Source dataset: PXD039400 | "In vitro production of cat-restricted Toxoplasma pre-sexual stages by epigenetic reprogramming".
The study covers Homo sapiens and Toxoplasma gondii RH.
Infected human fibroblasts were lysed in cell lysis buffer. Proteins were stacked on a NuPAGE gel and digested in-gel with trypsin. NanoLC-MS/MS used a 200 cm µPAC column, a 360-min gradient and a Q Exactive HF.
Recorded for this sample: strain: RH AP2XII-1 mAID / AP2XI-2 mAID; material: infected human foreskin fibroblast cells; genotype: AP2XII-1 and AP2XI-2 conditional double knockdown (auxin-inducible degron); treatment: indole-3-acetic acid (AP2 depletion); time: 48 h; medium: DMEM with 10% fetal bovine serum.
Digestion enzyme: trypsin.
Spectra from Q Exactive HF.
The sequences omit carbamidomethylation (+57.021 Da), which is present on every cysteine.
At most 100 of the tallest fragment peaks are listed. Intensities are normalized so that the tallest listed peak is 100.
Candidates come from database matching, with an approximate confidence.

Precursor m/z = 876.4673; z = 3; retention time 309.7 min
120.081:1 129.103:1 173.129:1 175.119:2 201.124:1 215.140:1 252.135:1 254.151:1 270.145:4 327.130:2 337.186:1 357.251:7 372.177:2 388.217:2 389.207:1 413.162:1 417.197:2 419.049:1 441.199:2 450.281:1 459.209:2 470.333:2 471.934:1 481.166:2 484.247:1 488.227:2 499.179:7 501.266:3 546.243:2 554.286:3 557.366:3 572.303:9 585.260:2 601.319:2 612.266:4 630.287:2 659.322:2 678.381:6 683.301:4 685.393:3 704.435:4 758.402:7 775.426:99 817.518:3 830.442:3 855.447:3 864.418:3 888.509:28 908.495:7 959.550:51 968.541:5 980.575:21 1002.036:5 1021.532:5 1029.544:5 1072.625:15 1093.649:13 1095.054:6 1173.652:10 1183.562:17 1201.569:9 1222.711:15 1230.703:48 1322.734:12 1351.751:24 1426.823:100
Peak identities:
* 175.119 = y1
* 678.381 = y5
* 775.426 = y6
* 388.217 = y6 2+
* 888.509 = y7
* 959.550 = y8
* 1072.625 = y9
* 1230.703 = y11
* 1426.823 = y13
* 1201.569 = b13
* 758.402 = y6-NH3
* 327.130 = b4-H2O
* 499.179 = b6-H2O
* 612.266 = b7-H2O
* 683.301 = b8-H2O
* 1183.562 = b13-H2O
* 215.140 = int TL
* 254.151 = int PVG
* 488.227 = int PGFW
* 120.081 = immonium F
Peptide: ESGAGDLAGSDKLPVGTLALPGFWLR
Reliability: probable
Mods: none; Monoisotopic mass: 2626.3755 Da; Mass error: +1.7 ppm; Intensity explained: 66%; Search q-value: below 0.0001
Probable second peptide in the scan: ISSIEEIYLFSLPIK, 2+, precursor 876.50. Ions: b2 201.124, y3 357.251, y4 470.333, y5 557.366, b6 659.322, y6 704.435, y7 817.518, y10 1222.711, y11 1351.751